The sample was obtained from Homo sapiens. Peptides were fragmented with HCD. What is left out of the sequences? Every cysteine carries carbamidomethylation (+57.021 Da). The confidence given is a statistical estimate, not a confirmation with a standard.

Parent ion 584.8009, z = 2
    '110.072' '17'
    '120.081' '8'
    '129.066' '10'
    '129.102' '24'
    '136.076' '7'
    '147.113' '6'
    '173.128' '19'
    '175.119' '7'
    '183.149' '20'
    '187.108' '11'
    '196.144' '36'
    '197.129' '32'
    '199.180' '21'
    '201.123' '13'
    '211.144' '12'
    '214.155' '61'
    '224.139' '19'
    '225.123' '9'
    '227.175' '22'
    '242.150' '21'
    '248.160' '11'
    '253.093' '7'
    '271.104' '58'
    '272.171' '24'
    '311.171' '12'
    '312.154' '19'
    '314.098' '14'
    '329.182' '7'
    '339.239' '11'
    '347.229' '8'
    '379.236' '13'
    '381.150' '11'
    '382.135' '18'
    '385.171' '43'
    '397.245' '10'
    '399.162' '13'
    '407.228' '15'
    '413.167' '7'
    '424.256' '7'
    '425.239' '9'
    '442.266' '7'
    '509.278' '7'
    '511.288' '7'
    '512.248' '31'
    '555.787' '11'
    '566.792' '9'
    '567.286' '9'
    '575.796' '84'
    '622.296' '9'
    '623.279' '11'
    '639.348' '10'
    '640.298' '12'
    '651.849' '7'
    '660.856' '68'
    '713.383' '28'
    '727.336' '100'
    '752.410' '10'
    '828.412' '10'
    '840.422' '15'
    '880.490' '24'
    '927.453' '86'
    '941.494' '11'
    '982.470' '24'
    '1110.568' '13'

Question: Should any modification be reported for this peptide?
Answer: No, none to report.

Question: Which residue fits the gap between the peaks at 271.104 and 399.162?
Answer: Subtraction gives 128.058, which matches the residue mass of glutamine (Q) (128.059).

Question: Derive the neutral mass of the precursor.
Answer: Take the m/z, subtract 1.00728, multiply what remains by 2, and you get 1167.587 Da.

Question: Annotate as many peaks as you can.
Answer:
- y6, 727.336
- y8, 927.453
- parent-18^2, 575.796
- a2, 214.155
- y2, 271.104
- y4, 512.248
- b8-18, 880.490
- b2, 242.150
- b2-18, 224.139
- b3-17, 312.154
- internal IS-28, 173.128
- y3-17, 382.135
- imm H, 110.072
- y7, 840.422
- internal IS, 201.123
- y3, 399.162
- b3-18, 311.171
- y5-17, 623.279
- y3-18, 381.150
- b6-18, 639.348
- b4-17, 425.239
- y5-18, 622.296
- b2-17, 225.123
- y2-18, 253.093
- b3, 329.182
- b9-18^2, 509.278
- b5-18, 511.288
- b4, 442.266
- b4-18, 424.256

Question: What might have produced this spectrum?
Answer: QISLSQLQHD - 0.99